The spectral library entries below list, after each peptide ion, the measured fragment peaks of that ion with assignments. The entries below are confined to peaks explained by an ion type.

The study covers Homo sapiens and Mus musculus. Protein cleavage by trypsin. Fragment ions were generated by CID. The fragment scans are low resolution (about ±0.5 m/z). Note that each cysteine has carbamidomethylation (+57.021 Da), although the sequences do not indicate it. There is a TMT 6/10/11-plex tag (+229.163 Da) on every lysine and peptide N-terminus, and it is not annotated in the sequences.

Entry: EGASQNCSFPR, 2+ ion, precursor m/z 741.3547
272.08 159 y2
359.16 368 b1
416.25 181 b2
487.18 311 b3
489.19 227 y4-NH3 or y8-H2O++
573.93 156 b4
702.31 302 b5
732.20 681 parent-H2O++
780.32 172 y6
908.24 159 y7
995.19 335 y8
996.36 203 y8 iso1
1063.33 286 b8
1123.26 928 y10
1124.22 400 y10 iso1
1210.40 999 b9
1211.44 271 b9 iso1
Estimated probability: 99%

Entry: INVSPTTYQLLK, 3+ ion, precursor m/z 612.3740
376.18 294 y1
377.12 73 y1 iso1
462.71 21 b7-H2O++
489.23 290 y2
490.26 78 y2 iso1
544.44 203 b8-H2O++
553.30 22 b8++
556.33 31 b3
597.03 22 y8++
602.37 109 y3
603.49 49 y3 iso1
606.34 20 parent-H2O+++
617.82 90 b9++
643.37 49 b4
644.36 17 b4 iso1
674.17 999 b10++
942.36 27 b7
Estimated probability: 99%

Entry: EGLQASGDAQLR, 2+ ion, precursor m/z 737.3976
487.34 876 y4
529.25 254 b3
657.35 287 b4
817.47 169 y8
987.34 999 b8
988.41 252 b8 iso1
1058.26 213 b9 or y10
1115.39 181 y11
1299.42 135 b11
Estimated probability: 99%